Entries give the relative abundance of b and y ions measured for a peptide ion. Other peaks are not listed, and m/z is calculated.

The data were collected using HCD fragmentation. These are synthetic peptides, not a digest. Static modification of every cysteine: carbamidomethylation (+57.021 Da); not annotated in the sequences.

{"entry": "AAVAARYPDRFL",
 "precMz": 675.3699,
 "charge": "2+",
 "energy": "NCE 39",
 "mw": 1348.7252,
 "msms": [[132.102, 82, "y1"], [143.081, 714, "b2"], [242.150, 999, "b3"], [279.170, 163, "y2"], [313.187, 326, "b4"], [384.224, 82, "b5"], [435.271, 979, "y3"], [483.761, 41, "y7²⁺"], [519.280, 41, "y8²⁺"], [536.288, 469, "b10²⁺"], [540.325, 387, "b6"], [550.298, 41, "y4"], [554.799, 41, "y9²⁺"], [604.333, 41, "y10²⁺"], [609.823, 82, "b11²⁺"], [639.851, 20, "y11²⁺"], [647.351, 530, "y5"], [703.389, 143, "b7"], [810.414, 408, "y6"], [915.468, 714, "b9"]]}

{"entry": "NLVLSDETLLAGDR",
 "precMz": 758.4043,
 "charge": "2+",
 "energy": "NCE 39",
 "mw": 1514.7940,
 "msms": [[175.119, 500, "y1"], [228.134, 999, "b2"], [290.146, 30, "y2"], [327.203, 739, "b3"], [347.167, 130, "y3"], [418.204, 210, "y4"], [440.287, 20, "b4"], [531.289, 180, "y5"], [644.373, 110, "y6"], [745.420, 210, "y7"], [874.463, 350, "y8"], [989.490, 170, "y9"], [1076.522, 579, "y10"], [1189.606, 629, "y11"], [1288.674, 240, "y12"]]}

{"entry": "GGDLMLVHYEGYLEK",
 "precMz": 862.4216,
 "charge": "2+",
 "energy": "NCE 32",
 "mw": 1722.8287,
 "msms": [[147.113, 460, "y1"], [230.077, 440, "b3"], [276.155, 340, "y2"], [343.161, 519, "b4"], [389.239, 260, "y3"], [474.202, 480, "b5"], [519.748, 230, "y8²⁺"], [552.303, 70, "y4"], [569.282, 100, "y9²⁺"], [587.286, 320, "b6"], [609.324, 280, "y5"], [625.824, 80, "y10²⁺"], [686.354, 140, "b7"], [691.345, 80, "y11²⁺"], [738.367, 240, "y6"], [747.887, 130, "y12²⁺"], [823.413, 360, "b8"], [901.430, 519, "y7"], [986.476, 120, "b9"], [1038.489, 999, "y8"], [1115.519, 130, "b10"], [1137.557, 549, "y9"], [1172.541, 130, "b11"], [1250.642, 390, "y10"], [1335.604, 200, "b12"], [1381.682, 170, "y11"], [1448.688, 90, "b13"], [1577.730, 80, "b14"]]}

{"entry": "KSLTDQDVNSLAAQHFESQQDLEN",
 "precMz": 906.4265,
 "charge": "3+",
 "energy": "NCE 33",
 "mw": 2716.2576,
 "msms": [[133.061, 522, "y1"], [216.134, 104, "b2"], [262.103, 298, "y2"], [329.218, 89, "b3"], [375.187, 104, "y3"], [394.693, 60, "b7²⁺"], [444.227, 60, "b8²⁺"], [501.249, 89, "b9²⁺"], [544.765, 581, "b10²⁺"], [545.293, 686, "b5"], [601.307, 60, "b11²⁺"], [636.825, 104, "b12²⁺"], [673.352, 194, "b6"], [788.378, 701, "b7"], [804.902, 492, "b15²⁺"], [878.437, 298, "b16²⁺"], [887.447, 432, "b8"], [942.958, 999, "b17²⁺"], [986.474, 313, "b18²⁺"], [1001.490, 283, "b9"], [1050.503, 462, "b19²⁺"], [1088.522, 283, "b10"], [1114.533, 119, "b20²⁺"], [1172.046, 656, "b21²⁺"], [1201.606, 149, "b11"], [1228.588, 104, "b22²⁺"], [1272.643, 149, "b12"], [1343.680, 134, "b13"], [1471.739, 119, "b14"]]}